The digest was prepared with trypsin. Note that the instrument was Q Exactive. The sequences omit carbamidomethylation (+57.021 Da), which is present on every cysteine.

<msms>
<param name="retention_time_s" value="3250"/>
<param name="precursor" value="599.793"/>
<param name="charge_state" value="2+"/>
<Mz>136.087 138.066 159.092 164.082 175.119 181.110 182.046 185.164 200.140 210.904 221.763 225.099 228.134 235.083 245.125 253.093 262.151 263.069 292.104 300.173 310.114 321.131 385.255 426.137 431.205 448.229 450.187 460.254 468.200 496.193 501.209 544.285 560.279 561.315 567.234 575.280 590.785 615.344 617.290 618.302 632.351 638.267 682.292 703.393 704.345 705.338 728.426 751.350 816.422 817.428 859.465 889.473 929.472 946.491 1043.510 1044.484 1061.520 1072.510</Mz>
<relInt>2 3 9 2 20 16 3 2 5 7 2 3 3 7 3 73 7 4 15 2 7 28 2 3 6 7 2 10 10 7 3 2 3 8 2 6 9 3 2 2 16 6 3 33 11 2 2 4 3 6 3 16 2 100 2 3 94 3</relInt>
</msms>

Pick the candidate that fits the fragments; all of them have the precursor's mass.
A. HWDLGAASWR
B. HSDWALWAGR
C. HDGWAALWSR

HDGWAALWSR, choice C. Compare the matched b and y ions: 4 for A, 4 for B and 15 for C.

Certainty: high, 99%
Interpreted peaks: 159.092: W immonium | 175.119: y1 | 225.099: a2 | 235.083: b2-H2O | 245.125: y2-NH3 | 253.093: b2 | 262.151: y2 | 292.104: b3-H2O | 300.173: internal-LW | 310.114: b3 | 431.205: y3-NH3 | 448.229: y3 | 468.200: a4 | 496.193: b4 | 544.285: y4-NH3 | 561.315: y4 | 567.234: b5 | 590.785: precursor-H2O++ | 632.351: y5 | 638.267: b6 | 703.393: y6 | 751.350: b7 | 889.473: y7 | 929.472: y8-NH3 | 946.491: y8 | 1043.510: y9-H2O | 1044.484: y9-NH3 | 1061.520: y9